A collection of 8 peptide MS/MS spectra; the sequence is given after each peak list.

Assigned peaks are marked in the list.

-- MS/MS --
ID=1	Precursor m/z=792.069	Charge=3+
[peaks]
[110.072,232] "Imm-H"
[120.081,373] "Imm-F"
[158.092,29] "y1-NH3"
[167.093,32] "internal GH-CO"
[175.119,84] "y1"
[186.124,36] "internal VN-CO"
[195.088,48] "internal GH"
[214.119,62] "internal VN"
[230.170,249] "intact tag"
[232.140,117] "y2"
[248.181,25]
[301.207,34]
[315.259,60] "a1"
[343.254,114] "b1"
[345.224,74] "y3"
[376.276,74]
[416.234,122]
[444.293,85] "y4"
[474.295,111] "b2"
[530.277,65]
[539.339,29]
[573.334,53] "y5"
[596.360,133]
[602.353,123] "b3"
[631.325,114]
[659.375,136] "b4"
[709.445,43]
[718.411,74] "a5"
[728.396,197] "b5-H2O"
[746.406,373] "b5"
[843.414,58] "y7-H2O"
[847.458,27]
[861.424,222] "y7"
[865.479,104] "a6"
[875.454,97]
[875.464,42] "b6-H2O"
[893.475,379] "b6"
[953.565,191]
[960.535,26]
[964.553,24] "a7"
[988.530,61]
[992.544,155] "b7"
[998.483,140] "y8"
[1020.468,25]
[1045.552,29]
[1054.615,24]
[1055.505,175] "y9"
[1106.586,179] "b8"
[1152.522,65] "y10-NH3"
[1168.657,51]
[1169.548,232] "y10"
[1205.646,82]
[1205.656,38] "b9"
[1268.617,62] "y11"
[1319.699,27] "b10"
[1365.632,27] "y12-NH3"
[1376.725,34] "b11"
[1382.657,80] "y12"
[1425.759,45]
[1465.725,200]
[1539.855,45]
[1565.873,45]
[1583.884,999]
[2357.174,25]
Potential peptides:
- [TMT6plex]-IMQGSFVNVNGHQC[Carbamidomethyl]EVIGR, probability 99%
Formula: C98[13C]4H165N30[15N]O30S2
Protein match: Alanine racemase 1 (alr1, P63479)
Residues the ladder does not order: Q13-C14

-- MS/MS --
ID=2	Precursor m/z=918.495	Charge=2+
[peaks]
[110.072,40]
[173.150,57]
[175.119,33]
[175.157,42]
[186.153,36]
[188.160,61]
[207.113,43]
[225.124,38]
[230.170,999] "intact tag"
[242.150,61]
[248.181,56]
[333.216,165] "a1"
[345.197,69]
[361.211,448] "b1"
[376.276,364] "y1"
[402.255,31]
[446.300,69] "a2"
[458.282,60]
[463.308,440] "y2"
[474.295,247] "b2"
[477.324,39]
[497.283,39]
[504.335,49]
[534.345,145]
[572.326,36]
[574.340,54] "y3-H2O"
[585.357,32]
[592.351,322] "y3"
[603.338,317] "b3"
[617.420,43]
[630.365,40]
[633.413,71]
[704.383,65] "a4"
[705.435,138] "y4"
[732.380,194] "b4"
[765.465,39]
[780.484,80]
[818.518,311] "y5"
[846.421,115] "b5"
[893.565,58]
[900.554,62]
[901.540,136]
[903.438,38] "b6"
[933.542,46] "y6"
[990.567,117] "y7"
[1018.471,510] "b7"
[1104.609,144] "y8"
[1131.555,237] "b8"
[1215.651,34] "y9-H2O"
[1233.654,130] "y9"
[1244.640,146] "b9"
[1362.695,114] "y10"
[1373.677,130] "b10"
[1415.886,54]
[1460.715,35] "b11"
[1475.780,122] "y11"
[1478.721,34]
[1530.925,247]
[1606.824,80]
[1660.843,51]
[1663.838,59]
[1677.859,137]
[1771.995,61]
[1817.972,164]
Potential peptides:
- [TMT6plex]-MLEENGDLIESK[TMT6plex], probability 99%
Formula: C73[13C]8H136N16[15N]2O27S
Protein match: Nuclease SbcCD subunit C (sbcC, Q99UD0)
Residues the ladder does not order: none

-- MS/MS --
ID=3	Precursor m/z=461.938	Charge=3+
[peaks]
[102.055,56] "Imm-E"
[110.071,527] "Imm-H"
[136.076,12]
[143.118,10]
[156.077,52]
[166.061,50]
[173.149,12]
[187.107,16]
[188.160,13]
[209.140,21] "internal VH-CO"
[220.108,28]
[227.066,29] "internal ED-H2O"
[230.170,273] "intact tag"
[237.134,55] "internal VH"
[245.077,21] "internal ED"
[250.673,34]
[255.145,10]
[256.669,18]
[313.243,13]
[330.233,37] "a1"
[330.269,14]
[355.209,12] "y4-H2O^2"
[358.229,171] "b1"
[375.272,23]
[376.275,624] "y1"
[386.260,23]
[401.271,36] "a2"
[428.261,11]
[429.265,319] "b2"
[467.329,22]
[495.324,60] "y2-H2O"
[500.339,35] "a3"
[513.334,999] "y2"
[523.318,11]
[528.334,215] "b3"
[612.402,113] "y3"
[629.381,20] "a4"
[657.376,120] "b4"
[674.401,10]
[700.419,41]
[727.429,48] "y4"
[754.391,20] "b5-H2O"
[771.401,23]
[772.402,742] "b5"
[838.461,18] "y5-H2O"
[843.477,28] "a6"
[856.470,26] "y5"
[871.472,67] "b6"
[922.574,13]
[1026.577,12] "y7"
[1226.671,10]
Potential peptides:
- [TMT6plex]-QAVEDVHK[TMT6plex], probability 99%
Formula: C55[13C]8H104N14[15N]2O18
Residues the ladder does not order: none

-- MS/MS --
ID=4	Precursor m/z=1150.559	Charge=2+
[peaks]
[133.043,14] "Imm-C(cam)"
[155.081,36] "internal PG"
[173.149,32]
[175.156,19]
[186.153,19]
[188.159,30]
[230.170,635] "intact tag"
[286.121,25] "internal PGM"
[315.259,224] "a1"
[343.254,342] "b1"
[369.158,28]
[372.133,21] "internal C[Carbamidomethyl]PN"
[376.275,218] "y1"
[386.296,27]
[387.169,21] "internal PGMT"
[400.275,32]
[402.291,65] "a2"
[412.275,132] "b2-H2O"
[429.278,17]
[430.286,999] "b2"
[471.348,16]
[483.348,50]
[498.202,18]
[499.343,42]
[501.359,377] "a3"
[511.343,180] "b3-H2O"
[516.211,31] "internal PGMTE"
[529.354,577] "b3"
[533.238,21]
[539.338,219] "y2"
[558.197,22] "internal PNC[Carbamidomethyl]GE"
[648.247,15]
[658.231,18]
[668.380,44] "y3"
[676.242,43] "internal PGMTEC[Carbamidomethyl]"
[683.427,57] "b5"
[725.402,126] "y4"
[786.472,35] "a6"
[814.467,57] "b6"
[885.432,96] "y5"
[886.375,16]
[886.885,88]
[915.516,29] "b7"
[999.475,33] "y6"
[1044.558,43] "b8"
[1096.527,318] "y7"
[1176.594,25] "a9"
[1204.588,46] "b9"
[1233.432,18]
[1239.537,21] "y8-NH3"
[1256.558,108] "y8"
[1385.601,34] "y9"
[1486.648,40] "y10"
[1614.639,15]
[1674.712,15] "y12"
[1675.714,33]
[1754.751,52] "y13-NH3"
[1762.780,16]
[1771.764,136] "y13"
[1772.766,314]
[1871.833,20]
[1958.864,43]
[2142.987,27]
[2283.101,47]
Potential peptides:
- [TMT6plex]-ISVPGMTEC[Carbamidomethyl]PNC[Carbamidomethyl]GEYK[TMT6plex], probability 99%
Formula: C92[13C]8H160N22[15N]2O31S3
Protein match: Large ribosomal subunit protein bL32 (rpmF, P66209)
Residues the ladder does not order: none

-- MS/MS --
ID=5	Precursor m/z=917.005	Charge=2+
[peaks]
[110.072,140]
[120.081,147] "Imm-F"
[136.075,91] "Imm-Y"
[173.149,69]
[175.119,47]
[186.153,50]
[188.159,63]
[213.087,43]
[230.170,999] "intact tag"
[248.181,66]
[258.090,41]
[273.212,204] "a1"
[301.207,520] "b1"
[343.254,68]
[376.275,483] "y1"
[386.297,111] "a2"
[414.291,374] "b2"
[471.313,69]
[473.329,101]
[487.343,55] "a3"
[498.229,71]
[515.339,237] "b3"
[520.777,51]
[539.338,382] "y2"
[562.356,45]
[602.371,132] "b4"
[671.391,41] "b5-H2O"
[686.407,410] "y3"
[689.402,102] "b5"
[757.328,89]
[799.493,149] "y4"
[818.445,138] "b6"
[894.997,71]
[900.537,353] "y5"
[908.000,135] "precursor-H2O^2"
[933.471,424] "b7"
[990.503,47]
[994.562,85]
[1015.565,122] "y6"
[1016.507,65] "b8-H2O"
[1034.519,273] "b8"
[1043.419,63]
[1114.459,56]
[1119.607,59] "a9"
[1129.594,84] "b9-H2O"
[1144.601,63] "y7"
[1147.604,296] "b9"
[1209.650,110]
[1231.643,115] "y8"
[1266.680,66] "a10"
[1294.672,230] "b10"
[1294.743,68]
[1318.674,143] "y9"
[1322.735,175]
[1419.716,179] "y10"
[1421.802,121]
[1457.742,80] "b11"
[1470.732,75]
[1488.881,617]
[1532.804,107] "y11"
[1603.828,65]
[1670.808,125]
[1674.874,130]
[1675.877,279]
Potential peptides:
- [TMT6plex]-ALTSSEDTLFYK[TMT6plex], probability 99%
Formula: C78[13C]8H135N15[15N]2O26
Residues the ladder does not order: none

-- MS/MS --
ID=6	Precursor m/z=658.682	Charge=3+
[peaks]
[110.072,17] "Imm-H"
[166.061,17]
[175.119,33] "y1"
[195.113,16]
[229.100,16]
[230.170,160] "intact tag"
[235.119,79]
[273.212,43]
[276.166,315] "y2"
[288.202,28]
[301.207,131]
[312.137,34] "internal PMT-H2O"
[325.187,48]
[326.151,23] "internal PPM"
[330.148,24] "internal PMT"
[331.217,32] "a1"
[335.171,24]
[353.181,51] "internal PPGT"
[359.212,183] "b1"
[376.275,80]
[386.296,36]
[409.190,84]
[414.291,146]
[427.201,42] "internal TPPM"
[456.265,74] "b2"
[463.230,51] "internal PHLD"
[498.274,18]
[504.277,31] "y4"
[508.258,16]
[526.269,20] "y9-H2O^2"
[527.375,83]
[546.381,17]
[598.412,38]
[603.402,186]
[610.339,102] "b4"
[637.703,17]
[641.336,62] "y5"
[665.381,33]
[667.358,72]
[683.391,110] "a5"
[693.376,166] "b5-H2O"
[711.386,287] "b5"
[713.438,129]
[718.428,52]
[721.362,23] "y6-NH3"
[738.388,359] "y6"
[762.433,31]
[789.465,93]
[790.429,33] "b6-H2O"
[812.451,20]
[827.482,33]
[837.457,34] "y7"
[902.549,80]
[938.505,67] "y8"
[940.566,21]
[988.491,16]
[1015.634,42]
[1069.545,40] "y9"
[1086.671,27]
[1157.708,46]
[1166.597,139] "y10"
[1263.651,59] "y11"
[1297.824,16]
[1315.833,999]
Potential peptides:
- [TMT6plex]-EPPGTPPMTVPHLDTR, probability 99%
Formula: C84[13C]4H141N22[15N]O26S
Protein match: Probable malate:quinone oxidoreductase 2 (mqo2, P65424)
Residues the ladder does not order: P3-G4, L13-D14

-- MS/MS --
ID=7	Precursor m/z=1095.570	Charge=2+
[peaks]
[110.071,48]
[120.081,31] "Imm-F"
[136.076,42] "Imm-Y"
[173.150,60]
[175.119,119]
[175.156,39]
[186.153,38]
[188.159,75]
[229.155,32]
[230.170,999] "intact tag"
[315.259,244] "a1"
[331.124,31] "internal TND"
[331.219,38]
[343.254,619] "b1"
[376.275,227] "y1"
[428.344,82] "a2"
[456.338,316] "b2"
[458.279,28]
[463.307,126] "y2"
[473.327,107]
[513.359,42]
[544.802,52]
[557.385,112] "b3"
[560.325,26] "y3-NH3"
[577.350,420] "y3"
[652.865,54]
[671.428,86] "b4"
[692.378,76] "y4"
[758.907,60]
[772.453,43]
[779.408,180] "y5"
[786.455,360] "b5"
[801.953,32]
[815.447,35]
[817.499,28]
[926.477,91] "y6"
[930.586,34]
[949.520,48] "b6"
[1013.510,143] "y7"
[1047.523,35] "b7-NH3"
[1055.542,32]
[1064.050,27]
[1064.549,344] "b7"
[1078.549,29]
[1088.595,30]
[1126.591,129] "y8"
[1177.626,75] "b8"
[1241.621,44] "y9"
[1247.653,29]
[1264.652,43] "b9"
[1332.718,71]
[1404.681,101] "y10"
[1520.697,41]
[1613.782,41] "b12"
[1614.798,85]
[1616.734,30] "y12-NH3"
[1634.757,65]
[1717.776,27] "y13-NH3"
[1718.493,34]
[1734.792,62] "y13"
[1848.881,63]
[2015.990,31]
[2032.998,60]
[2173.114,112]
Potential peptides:
- [TMT6plex]-LITNDYDLSFSDNSK[TMT6plex], probability 99%
Formula: C91[13C]8H154N20[15N]2O33
Residues the ladder does not order: none

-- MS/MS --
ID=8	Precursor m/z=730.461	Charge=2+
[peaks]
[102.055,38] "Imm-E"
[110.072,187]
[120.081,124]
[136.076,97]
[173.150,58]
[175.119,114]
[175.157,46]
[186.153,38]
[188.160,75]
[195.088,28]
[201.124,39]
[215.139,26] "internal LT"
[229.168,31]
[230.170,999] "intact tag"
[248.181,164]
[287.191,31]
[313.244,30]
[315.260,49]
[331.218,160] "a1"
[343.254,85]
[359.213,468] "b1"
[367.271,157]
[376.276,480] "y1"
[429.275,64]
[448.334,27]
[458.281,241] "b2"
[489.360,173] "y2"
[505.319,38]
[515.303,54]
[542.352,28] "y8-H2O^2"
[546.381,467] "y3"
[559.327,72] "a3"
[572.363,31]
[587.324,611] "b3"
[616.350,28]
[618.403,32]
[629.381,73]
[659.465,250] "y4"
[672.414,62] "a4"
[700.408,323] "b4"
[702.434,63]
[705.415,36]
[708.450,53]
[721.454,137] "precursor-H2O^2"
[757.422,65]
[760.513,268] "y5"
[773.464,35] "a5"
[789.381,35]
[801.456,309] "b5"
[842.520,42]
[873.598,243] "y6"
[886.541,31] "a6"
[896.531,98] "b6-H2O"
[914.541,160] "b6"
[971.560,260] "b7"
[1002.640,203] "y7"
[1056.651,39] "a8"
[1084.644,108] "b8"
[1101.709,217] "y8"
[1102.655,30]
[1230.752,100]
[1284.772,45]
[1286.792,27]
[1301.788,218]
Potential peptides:
- [TMT6plex]-EVELTLGLK[TMT6plex], probability 99%
Formula: C61[13C]8H120N12[15N]2O19
Protein match: Type VII secretion system protein EssC (essC, Q932J9)
Residues the ladder does not order: none

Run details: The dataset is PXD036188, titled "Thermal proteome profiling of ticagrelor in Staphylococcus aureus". The analysed material came from Staphylococcus aureus. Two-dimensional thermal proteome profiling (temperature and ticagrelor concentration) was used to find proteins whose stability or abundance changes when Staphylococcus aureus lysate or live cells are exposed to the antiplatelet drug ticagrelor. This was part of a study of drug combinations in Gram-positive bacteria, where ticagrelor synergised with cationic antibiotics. Enzyme used for proteolysis: trypsin. What were the spectra measured on? Q Exactive.